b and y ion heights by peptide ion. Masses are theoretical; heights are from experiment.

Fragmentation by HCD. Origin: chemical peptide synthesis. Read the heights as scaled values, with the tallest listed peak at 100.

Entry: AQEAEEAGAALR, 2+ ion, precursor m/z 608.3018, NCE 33
<pre>
175.119 [11] y1
200.103 [83] b2
288.203 [4] y2
329.146 [31] b3
359.240 [9] y3
400.183 [7] b4
430.277 [6] y4
487.299 [38] y5
529.225 [4] b5
558.336 [45] y6
658.268 [2] b6
687.378 [48] y7
729.305 [1] b7
816.421 [52] y8
887.458 [67] y9
1016.501 [100] y10
</pre>

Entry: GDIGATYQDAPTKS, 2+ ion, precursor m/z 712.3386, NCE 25
<pre>
173.056 [4] b2
234.145 [19] y2
286.140 [17] b3
335.193 [6] y3
343.161 [21] b4
414.198 [36] b5
432.245 [100] y4
455.219 [2] y8^2
503.282 [22] y5
505.743 [3] y9^2
515.246 [18] b6
541.262 [2] y10^2
569.772 [4] y11^2
618.309 [16] y6
626.314 [22] y12^2
678.309 [5] b7
746.368 [16] y7
806.368 [3] b8
909.431 [30] y8
921.395 [3] b9
992.432 [12] b10
1010.479 [46] y9
1081.516 [16] y10
1138.537 [46] y11
1190.532 [3] b12
1251.622 [1] y12
</pre>

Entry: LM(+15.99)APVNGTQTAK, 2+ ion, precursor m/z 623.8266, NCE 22
<pre>
147.113 [3] y1
218.150 [3] y2
261.127 [77] b2
319.198 [3] y3
332.164 [70] b3
447.256 [1] y4
458.248 [10] y9^2
493.767 [32] y10^2
528.285 [5] b5
548.304 [1] y5
567.285 [17] y11^2
605.325 [8] y6
642.328 [4] b6
719.368 [12] y7
800.397 [1] b8
818.437 [4] y8
915.489 [100] y9
928.456 [2] b9
986.527 [89] y10
1029.503 [1] b10
1100.541 [2] b11
</pre>